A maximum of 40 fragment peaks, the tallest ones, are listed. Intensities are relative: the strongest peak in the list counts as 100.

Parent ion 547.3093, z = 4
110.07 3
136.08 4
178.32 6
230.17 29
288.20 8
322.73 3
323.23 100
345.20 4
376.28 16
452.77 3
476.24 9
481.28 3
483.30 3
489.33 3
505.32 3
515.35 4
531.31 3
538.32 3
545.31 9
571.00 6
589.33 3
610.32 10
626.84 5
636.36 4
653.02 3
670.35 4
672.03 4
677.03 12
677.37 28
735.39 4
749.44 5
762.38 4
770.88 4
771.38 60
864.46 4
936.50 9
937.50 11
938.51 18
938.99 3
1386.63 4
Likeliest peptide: (tmt)-MDK(tmt)AGQYSSDLRK(tmt)
Certainty: confident, 98%
Runners-up: none close
Mods: a TMT 6/10/11-plex tag on the N-terminus, a TMT 6/10/11-plex tag on K3 and a TMT 6/10/11-plex tag on K13
Formula: C86[13C]12H163N22[15N]3O28S
Calculated mass: 2185.2134 Da
Backbone bonds with an ion: 9 of 12
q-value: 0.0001
Species: Bos taurus
Measured neutral mass: 2185.208 Da
Assigned peaks: immonium Y = 136.08; cleaved tag = 230.17; y3^2+ = 323.23; y1 = 376.28; b4^2+ = 452.77; b2 = 476.24; b5^2+ = 481.28; y2-NH3 = 515.35; b6^2+ = 545.31; y11^3+ = 571.00; b7^2+ = 626.84; b8^2+ = 670.35; y10^2+ = 677.37; b10-H2O^2+ = 762.38; b10^2+ = 771.38

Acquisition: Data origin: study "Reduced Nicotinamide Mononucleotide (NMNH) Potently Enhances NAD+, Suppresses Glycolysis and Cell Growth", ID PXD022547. Sampled organism(s): Homo sapiens. Experimental condition: material: cultured cells. Digest: trypsin. Setup: Orbitrap Fusion Lumos, HCD.